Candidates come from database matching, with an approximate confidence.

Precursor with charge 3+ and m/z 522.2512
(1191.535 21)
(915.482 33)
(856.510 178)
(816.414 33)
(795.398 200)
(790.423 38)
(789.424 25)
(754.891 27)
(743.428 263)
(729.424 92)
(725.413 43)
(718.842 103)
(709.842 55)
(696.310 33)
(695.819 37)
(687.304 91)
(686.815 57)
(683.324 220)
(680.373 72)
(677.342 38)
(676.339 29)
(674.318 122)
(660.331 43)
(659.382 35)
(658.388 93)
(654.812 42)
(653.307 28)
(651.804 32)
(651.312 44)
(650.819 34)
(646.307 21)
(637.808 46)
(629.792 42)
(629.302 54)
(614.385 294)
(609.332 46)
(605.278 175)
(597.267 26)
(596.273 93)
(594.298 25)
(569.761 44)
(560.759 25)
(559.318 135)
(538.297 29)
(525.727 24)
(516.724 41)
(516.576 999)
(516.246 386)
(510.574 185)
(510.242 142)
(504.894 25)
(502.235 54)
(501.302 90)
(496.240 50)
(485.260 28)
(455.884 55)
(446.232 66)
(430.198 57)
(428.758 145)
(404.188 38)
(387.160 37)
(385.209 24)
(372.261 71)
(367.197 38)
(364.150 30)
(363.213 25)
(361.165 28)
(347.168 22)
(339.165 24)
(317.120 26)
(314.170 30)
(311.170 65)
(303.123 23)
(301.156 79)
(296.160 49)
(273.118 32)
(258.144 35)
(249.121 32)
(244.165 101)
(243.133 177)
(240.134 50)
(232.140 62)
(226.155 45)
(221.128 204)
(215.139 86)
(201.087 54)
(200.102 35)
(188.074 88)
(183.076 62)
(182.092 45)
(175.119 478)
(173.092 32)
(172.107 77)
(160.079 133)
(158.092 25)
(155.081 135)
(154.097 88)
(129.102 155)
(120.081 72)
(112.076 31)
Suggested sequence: EASNWDYLISPNR (0.60) or something unlisted (0.40)
Measured neutral mass: 1563.732 Da
Annotated peaks:
158.092 → y1-NH3
173.092 → a2
175.119 → y1
183.076 → b2-H2O
201.087 → b2
273.118 → int(ASN)
516.246 → parent-H2O+++
516.576 → parent-NH3+++
674.318 → y11-NH3++
709.842 → y12-NH3++
Apparently also in the isolation window: EALAVLVDGR/2 at m/z 521.80, with y2 232.140, b3 314.170, y3 347.168, b4 385.209, y5 559.318, y6 658.388, y7 729.424

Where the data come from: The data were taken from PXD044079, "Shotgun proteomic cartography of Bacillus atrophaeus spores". Derived from Bacillus atrophaeus ATCC 9372. Recorded for this sample: strain: ATCC 9372; material: spores; extract: SDS-PAGE single band, trypsin digest. The protease used was trypsin. Measurements were performed with Q Exactive HF as the instrument.